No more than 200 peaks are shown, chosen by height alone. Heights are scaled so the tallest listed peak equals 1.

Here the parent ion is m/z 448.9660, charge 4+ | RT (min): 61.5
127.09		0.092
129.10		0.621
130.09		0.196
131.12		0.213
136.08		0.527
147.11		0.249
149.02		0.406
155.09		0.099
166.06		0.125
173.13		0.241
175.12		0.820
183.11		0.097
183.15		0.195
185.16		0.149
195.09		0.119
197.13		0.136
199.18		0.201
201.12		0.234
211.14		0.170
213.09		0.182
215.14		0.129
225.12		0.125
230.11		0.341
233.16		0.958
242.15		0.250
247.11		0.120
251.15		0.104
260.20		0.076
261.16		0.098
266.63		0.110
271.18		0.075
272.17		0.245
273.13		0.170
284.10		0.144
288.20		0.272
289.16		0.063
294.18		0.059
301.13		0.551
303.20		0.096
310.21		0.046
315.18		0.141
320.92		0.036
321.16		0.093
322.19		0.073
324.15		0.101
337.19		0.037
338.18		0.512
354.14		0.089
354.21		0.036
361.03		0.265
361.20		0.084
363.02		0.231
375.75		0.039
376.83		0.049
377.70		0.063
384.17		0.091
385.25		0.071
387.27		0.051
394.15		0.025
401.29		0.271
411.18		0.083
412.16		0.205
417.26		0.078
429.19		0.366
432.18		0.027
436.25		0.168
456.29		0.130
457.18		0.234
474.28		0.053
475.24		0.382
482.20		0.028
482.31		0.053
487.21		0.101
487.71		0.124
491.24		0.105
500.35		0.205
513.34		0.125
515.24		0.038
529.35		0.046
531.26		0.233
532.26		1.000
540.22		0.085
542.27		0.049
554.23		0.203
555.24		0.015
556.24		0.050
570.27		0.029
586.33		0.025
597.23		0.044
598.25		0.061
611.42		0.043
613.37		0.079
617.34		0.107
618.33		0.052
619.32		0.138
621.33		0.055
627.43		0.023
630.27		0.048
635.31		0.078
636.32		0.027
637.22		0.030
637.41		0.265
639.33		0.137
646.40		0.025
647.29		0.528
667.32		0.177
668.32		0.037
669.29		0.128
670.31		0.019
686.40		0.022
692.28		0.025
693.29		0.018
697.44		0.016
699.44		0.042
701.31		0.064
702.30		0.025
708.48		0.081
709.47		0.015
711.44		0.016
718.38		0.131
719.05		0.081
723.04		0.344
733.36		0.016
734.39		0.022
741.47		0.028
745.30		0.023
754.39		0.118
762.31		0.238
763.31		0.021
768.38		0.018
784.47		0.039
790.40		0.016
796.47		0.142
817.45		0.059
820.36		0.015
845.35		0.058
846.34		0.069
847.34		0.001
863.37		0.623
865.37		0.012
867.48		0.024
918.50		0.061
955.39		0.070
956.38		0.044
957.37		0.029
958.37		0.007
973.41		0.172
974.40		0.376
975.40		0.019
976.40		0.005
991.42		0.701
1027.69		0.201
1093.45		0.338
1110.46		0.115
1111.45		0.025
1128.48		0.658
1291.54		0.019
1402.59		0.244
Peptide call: FILQYHQTDDGHYR - 0.99
PTMs: none
Formula: C81H113N23O24
Monoisotopic mass: 1791.8329 Da
Precursor error: +1.1 ppm
Bonds covered: 11 of 13
Neutral mass: 1791.835 Da
Annotated peaks: 136.08 is imm Y | 175.12 is y1 | 233.16 is a2 | 261.16 is b2 | 266.63 is y4++ | 321.16 is y2-NH3 | 324.15 is y5++ | 338.18 is y2 | 376.83 is y9+++ | 429.19 is int. QYH | 432.18 is y7++ | 475.24 is y3 | 482.20 is int. HQTD | 487.21 is y8-H2O++ | 487.71 is y8-H2O++ isotope | 515.24 is y4-NH3 | 532.26 is y4 | 542.27 is int. LQYH | 556.24 is y9-NH3++ | 630.27 is y5-NH3 | 647.29 is y5 | 745.30 is y6-NH3 | 762.31 is y6 | 763.31 is y6 isotope | 845.35 is y7-H2O | 846.34 is y7-NH3 | 847.34 is y7-NH3 isotope | 863.37 is y7 | 973.41 is y8-H2O | 974.40 is y8-NH3 | 975.40 is y8-NH3 isotope | 976.40 is y8-NH3 2nd isotope | 991.42 is y8 | 1110.46 is y9-H2O | 1111.45 is y9-H2O isotope | 1128.48 is y9 | 1291.54 is y10 | 1402.59 is y11-NH3

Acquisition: The sample was sourced from Schistosoma mansoni. Conditions of this sample: material: male head; time: adult, 45 days after mouse infection; sex: male. Digestion of the proteins employed trypsin.